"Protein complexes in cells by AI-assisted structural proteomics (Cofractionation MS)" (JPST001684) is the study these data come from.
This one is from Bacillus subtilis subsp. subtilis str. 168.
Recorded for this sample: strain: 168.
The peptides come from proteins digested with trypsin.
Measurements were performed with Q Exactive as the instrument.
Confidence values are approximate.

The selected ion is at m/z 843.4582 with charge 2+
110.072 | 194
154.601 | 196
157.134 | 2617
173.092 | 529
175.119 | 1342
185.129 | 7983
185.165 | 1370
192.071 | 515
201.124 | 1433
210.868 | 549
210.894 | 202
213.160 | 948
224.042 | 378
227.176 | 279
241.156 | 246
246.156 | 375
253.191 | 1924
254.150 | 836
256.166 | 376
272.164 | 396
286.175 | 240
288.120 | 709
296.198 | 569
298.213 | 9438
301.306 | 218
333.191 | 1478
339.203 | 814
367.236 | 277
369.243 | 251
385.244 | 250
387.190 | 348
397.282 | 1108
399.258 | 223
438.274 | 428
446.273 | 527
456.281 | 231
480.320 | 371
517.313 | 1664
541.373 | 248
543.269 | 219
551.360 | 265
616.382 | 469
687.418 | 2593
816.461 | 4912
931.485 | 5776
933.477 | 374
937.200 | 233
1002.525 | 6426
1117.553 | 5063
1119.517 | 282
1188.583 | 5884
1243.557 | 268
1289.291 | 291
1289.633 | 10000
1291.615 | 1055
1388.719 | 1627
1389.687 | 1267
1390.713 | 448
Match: ALIVTADAN[Deamidated]EAVALSAR, 99%
Molecular formula: C72H124N20O26; Monoisotopic mass: 1684.8996 Da; Error: +1.4 ppm; Intensity explained: 86%; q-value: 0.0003; Protein's organism: Bacillus subtilis; Measured neutral mass: 1684.902 Da; Residues whose order the peaks leave open: A1-L2
Explained peaks:
| m/z | ion |
|---|---|
| 157.134 | a2 |
| 173.092 | int TA |
| 175.119 | y1 |
| 185.129 | b2 |
| 185.165 | int IV-CO |
| 201.124 | int VT |
| 213.160 | int IV |
| 227.176 | int LI |
| 246.156 | y2 |
| 254.150 | int VTA-H2O |
| 272.164 | int VTA |
| 288.120 | int TAD |
| 298.213 | b3 |
| 333.191 | y3 |
| 385.244 | int IVTA |
| 387.190 | int VTAD |
| 397.282 | b4 |
| 446.273 | y4 |
| 480.320 | b5-H2O |
| 517.313 | y5 |
| 551.360 | b6-H2O |
| 616.382 | y6 |
| 687.418 | y7 |
| 816.461 | y8 |
| 931.485 | y9 |
| 1002.525 | y10 |
| 1117.553 | y11 |
| 1188.583 | y12 |
| 1289.633 | y13 |
| 1388.719 | y14 |